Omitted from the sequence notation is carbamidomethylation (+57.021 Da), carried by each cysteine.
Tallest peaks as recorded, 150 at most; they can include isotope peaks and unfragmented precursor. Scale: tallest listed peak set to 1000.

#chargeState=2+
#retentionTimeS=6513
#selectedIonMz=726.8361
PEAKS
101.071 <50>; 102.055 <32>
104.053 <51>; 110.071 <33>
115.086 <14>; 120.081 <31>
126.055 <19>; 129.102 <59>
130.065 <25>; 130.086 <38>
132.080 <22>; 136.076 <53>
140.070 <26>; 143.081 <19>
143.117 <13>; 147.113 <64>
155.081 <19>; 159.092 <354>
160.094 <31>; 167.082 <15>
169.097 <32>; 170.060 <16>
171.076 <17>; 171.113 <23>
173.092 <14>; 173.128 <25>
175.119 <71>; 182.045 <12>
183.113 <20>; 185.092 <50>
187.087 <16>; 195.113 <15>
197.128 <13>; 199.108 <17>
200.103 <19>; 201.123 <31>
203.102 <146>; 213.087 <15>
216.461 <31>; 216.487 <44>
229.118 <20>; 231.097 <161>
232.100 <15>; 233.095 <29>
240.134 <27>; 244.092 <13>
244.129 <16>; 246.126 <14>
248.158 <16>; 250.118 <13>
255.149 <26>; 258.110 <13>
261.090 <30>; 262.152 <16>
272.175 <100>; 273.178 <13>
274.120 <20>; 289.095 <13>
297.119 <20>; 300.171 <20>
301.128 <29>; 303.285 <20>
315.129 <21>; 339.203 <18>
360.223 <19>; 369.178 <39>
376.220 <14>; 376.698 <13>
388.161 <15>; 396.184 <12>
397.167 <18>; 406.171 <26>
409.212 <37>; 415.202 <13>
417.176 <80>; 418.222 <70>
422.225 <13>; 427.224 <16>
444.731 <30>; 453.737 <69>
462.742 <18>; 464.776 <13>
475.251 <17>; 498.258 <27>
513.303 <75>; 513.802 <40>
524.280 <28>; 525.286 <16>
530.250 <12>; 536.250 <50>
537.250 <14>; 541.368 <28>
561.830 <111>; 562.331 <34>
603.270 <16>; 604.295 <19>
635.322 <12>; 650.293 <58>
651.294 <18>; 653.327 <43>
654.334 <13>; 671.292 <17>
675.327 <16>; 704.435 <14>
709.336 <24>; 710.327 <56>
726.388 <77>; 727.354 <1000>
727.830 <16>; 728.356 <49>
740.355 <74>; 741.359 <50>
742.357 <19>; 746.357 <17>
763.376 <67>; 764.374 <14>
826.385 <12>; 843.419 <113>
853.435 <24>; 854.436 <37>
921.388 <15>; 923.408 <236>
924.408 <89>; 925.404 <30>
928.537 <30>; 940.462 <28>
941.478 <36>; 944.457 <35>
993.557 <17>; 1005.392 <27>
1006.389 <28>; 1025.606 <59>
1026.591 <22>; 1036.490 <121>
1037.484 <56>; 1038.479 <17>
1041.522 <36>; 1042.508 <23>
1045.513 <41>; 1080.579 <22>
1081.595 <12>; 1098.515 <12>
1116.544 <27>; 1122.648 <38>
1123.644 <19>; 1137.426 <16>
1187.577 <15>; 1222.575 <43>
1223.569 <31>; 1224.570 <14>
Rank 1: TEWLCLNCQTK [near certain]
PTMs: only the fixed ones; Chemical formula: C61H97N17O20S2; Monoisotopic mass: 1451.6537 Da; Precursor error: +2.7 ppm; Explained intensity: 30%; Cleavages seen: 9 of 10; Protein: Protein bassoon (BSN, Q9UPA5); Residues: 508-518; Neutral mass: 1451.658 Da; Stretches of unproven order: T1-E2
Fragment ions: 101.071: imm Q, 102.055: imm E, 129.102: y1-H2O, 130.086: y1-NH3, 147.113: y1, 159.092: imm W, 160.094: imm W iso1, 203.102: a2, 213.087: b2-H2O, 231.097: b2, 232.100: b2 iso1, 248.158: y2, 376.220: y3, 417.176: b3, 536.250: y4, 537.250: y4 iso1, 603.270: y9-NH3²⁺, 650.293: y5, 651.294: y5 iso1, 763.376: y6, 764.374: y6 iso1, 923.408: y7, 924.408: y7 iso1, 925.404: y7 iso2, 1036.490: y8, 1222.575: y9, 1223.569: y9 iso1, 1224.570: y9 iso2

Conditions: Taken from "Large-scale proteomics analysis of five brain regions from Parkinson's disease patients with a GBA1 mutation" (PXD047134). Species: Homo sapiens. Sample details: material: brain tissue; clinical group: control. The digest was prepared with trypsin. The mass spectrometer used was Q Exactive HF, with HCD as the fragmentation method.